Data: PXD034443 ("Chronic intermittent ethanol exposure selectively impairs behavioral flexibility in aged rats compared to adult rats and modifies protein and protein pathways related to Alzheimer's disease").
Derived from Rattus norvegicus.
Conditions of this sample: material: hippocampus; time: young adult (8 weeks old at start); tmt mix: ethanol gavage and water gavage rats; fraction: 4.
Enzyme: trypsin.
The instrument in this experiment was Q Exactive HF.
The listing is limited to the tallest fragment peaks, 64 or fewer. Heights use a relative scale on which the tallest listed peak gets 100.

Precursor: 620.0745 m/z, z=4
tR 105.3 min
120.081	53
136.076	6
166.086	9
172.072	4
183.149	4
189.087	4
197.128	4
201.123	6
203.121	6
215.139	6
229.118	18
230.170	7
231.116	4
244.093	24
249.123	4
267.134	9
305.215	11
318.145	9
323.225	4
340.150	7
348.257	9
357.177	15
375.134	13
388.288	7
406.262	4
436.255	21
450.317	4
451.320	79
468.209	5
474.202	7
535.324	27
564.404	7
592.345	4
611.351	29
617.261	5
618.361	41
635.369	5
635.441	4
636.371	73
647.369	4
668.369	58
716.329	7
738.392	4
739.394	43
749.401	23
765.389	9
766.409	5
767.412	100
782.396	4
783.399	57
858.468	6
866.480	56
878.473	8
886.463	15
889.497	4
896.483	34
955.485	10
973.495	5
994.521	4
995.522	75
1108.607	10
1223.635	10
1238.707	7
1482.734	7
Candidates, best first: {"(tmtpro)-MVTMVEIDQMVIDGC(cam)K(tmtpro)": "99%"}
Chemical formula: C93[13C]14H183N21[15N]4O32S4
Calculated mass: 2476.2695 Da
Backbone bonds with an ion: 14 of 15
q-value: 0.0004
Measured neutral mass: 2476.269 Da
Explained peaks: 201.123 -> internal VT; 203.121 -> internal MV-CO; 229.118 -> internal VE; 231.116 -> internal MV; 244.093 -> internal DQ; 305.215 -> tag ion; 357.177 -> internal IDQ; 375.134 -> internal DQM; 436.255 -> b1; 451.320 -> y1; 474.202 -> internal DQMV; 535.324 -> b2; 611.351 -> y2; 618.361 -> b3-H2O; 636.371 -> b3; 668.369 -> y3; 749.401 -> b4-H2O; 765.389 -> y4-H2O; 767.412 -> b4; 783.399 -> y4; 866.480 -> b5; 878.473 -> y5-H2O; 896.483 -> y5; 995.522 -> b6; 1108.607 -> b7; 1223.635 -> b8; 1482.734 -> b10